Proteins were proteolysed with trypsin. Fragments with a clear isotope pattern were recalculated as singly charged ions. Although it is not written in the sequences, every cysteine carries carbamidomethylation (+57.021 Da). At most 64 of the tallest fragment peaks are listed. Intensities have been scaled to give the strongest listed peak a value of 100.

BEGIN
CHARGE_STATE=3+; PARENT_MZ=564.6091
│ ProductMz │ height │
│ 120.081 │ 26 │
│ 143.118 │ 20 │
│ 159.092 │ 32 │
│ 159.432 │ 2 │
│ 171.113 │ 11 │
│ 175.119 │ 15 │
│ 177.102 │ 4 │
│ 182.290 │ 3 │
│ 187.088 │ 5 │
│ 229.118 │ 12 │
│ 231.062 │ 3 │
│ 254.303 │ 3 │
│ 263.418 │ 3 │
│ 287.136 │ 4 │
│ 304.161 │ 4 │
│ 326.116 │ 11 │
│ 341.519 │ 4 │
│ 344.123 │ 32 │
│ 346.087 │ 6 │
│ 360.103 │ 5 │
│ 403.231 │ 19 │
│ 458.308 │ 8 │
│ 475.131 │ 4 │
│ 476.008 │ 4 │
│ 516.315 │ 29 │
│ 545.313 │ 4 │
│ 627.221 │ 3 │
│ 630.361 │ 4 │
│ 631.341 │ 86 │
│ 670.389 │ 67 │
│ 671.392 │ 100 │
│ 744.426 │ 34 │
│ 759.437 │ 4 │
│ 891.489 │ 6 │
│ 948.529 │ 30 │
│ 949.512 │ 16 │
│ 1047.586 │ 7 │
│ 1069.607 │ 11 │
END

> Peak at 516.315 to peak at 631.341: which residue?
The interval measures 115.026 and matches aspartate (D), residue mass 115.027.

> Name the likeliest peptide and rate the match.
GLDDDEVGFLDLVER
Confidence: secure, 99%

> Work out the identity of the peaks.
| m/z | ion |
|---|---|
| 175.119 | y(1) |
| 304.161 | y(2) |
| 403.231 | y(3) |
| 516.315 | y(4) |
| 631.341 | y(5) |
| 744.426 | y(6) |
| 891.489 | y(7) |
| 1047.586 | y(9) |
| 171.113 | b(2) |
| 287.136 | y(2)-NH3 |
| 627.221 | b(6)-H2O |
| 143.118 | a(2) |
| 229.118 | internal-LD |
| 231.062 | internal-DD |
| 346.087 | internal-DDD |
| 360.103 | internal-DDE |
| 475.131 | internal-DDDE |
| 120.081 | imm(F) |